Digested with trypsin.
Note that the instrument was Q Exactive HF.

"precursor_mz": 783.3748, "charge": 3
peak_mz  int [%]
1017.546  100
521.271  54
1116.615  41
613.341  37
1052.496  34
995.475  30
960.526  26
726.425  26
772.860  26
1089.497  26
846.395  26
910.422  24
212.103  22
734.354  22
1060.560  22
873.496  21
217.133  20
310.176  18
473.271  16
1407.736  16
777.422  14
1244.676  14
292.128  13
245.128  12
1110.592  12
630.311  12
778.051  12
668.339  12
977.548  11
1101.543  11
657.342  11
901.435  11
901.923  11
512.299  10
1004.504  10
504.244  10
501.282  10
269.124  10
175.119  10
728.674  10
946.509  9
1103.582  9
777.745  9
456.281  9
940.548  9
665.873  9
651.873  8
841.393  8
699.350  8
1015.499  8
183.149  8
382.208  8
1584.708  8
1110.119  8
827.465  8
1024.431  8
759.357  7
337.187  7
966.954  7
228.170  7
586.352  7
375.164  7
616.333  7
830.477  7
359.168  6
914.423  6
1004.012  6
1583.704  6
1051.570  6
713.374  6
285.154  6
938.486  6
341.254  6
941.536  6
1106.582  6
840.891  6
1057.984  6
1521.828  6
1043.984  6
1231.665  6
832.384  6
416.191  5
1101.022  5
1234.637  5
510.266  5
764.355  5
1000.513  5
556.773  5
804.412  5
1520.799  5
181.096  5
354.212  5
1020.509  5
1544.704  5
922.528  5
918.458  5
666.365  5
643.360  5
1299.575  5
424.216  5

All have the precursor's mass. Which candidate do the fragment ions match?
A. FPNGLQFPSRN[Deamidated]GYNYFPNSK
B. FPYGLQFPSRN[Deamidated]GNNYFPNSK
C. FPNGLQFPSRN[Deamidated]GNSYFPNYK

Candidate C, FPNGLQFPSRN[Deamidated]GNSYFPNYK.

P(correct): 95%
Marked peaks: [(217.133, "a2"), (245.128, "b2"), (269.124, "internal-PNG"), (285.154, "internal-NGL"), (310.176, "y2"), (359.168, "b3"), (375.164, "internal-PNY"), (382.208, "internal-PNGL"), (416.191, "b4"), (424.216, "y3"), (504.244, "y4-NH3"), (510.266, "internal-PNGLQ"), (521.271, "y4"), (630.311, "b11++"), (668.339, "y5"), (734.354, "y19+++"), (759.357, "b14++"), (772.860, "y13++"), (832.384, "b15-NH3++"), (840.891, "b15++"), (841.393, "b15++ iso1"), (846.395, "y14++"), (910.422, "y15++"), (914.423, "b16++"), (995.475, "y17++"), (1043.984, "y18-NH3++"), (1052.496, "y18++"), (1089.497, "y9"), (1101.022, "y19++"), (1544.704, "y13")]